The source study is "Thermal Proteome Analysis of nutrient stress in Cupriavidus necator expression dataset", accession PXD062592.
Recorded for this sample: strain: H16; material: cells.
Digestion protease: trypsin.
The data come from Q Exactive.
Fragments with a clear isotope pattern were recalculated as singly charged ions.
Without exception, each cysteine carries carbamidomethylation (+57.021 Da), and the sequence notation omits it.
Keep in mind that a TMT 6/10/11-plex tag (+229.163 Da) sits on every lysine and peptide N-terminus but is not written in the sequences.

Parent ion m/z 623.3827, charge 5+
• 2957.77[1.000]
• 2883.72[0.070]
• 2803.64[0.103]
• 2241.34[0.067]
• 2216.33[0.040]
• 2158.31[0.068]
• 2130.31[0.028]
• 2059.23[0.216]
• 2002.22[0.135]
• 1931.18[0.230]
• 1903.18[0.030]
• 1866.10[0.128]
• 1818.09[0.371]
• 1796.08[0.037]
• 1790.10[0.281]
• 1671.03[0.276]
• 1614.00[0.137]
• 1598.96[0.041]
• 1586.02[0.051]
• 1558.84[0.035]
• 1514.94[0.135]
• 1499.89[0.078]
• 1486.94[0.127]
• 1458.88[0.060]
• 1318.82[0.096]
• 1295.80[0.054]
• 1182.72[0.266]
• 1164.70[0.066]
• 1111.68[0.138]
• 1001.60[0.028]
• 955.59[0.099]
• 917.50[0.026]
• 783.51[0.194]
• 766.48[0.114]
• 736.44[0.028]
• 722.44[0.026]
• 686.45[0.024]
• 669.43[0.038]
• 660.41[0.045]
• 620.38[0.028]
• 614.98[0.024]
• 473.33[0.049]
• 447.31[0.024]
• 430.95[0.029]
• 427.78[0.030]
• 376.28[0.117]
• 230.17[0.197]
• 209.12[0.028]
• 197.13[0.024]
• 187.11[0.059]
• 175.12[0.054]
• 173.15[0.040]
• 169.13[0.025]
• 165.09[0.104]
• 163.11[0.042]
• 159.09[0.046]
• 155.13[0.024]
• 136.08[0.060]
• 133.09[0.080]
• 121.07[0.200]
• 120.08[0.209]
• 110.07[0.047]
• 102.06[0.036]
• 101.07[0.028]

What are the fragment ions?
1818.09 [b10], 1790.10 [a10], 1671.03 [b9], 1182.72 [y10], 1931.18 [b11], 2059.23 [b13], 120.08 [imm. F], 230.17 [tag ion], 783.51 [y5], 1111.68 [y9], 1614.00 [b8], 2002.22 [b12], 1514.94 [b7], 1486.94 [a7], 766.48 [y5-NH3], 955.59 [y7], 1318.82 [b5], 1499.89 [y13], 2158.31 [b14], 2241.34 [b15-H2O], 1164.70 [y10-H2O], 1295.80 [y11], 175.12 [y1], 1586.02 [a8], 1598.96 [y14], 669.43 [y4-NH3], 102.06 [imm. E], 427.78 [y6++], 1903.18 [a11], 2130.31 [a14], 1001.60 [b12++], 169.13 [PV-CO internal], 197.13 [PV internal], 686.45 [y4]

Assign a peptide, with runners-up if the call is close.
1. ENMKKPVVGFIAGVTAPPGKR: 99%